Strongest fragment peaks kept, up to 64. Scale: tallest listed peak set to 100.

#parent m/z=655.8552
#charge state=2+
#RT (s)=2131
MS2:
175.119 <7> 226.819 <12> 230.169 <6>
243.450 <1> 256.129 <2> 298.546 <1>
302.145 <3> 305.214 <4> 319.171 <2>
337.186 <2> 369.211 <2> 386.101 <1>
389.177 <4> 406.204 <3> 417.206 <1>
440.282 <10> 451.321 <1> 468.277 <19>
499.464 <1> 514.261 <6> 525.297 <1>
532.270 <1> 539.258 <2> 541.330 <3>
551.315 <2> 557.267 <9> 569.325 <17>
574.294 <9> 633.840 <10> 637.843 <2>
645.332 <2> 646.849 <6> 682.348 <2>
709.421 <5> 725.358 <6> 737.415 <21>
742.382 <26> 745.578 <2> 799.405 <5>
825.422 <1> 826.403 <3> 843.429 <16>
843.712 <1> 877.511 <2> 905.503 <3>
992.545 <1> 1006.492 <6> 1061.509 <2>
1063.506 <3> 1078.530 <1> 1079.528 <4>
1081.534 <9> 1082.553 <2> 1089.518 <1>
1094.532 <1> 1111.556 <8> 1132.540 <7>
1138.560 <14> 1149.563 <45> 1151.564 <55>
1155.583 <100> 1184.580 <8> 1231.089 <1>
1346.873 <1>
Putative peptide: (+304.21)-YTPAPASGSR - 99%
Modifications: a TMTpro tag on the N-terminus
Precursor error: +0.6 ppm
Neutral mass: 1309.696 Da
Order taken from the database: P5-A6, G8-S9
What each peak is:
- 175.119: y1
- 319.171: y3
- 406.204: y4
- 574.294: y6
- 645.332: y7
- 742.382: y8
- 843.429: y9
- 468.277: b1
- 569.325: b2
- 737.415: b4
- 905.503: b6
- 992.545: b7
- 302.145: y3-NH3
- 389.177: y4-NH3
- 557.267: y6-NH3
- 725.358: y8-NH3
- 825.422: y9-H2O
- 826.403: y9-NH3
- 551.315: b2-H2O
- 440.282: a1
- 541.330: a2
- 709.421: a4
- 877.511: a6
- 646.849: p-H2O 2+
- 256.129: internal PAS
- 337.186: internal PAPA
- 305.214: whole tag

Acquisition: Digestion protease: trypsin. The instrument in this experiment was Orbitrap Fusion Lumos.